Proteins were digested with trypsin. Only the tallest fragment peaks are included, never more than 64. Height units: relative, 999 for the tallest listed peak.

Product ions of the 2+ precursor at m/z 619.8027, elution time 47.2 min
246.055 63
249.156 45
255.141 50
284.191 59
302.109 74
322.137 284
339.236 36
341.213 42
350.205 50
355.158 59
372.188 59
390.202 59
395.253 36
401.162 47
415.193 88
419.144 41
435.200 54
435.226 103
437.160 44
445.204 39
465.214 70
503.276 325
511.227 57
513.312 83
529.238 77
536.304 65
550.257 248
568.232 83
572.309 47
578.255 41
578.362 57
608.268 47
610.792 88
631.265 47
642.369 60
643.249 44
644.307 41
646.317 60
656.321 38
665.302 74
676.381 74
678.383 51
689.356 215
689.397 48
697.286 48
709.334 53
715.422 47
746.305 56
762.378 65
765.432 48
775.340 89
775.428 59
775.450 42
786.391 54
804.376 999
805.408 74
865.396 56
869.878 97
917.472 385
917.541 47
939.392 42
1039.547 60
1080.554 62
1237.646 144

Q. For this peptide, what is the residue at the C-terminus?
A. K, lysine.

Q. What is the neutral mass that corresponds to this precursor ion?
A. The neutral mass is 1237.591 Da, from (m/z − 1.00728) × 2.

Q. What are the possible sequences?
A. SAYIDWINEK
Probability: 0.99
Not ruled out: none

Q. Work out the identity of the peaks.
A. 322.137 (b3), 372.188 (y3-H2O), 390.202 (y3), 435.226 (b4), 503.276 (y4), 529.238 (internal DWIN), 550.257 (b5), 610.792 (precursor-H2O^2), 689.356 (y5), 786.391 (y6-H2O), 804.376 (y6), 917.472 (y7), 1080.554 (y8)

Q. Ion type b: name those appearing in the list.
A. b3, b4 and b5.